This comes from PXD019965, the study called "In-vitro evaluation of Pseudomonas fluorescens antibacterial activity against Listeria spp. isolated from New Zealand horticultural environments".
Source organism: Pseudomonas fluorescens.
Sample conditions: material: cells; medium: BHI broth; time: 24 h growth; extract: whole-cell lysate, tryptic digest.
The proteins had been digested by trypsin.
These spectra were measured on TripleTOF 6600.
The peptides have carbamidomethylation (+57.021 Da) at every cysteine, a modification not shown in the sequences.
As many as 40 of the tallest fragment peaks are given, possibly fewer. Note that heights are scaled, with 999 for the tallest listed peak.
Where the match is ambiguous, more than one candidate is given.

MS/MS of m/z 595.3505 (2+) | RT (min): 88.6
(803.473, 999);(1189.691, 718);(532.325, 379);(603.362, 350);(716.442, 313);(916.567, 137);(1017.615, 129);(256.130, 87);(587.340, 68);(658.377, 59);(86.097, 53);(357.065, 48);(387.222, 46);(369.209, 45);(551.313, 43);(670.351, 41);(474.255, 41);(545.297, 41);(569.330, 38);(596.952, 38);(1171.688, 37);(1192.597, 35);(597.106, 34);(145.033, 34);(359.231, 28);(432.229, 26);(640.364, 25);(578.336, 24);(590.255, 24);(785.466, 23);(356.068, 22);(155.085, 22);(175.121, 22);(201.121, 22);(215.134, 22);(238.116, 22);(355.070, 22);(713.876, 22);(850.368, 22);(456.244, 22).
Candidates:
* ATTLSLAPLFR (confident, 99%)
Precursor error: -0.2 ppm
Peak labels: 803.473 y7, 1189.691 parent, 532.325 y4, 603.362 y5, 716.442 y6, 916.567 y8, 1017.615 y9, 256.130 b3-H2O, 587.340 b6, 658.377 b7, 86.097 imm L/I, 387.222 b4, 369.209 b4-H2O, 551.313 y10-NH3++, 474.255 b5, 569.330 b6-H2O, 359.231 a4, 640.364 b7-H2O, 785.466 y7-H2O, 175.121 y1, 456.244 b5-H2O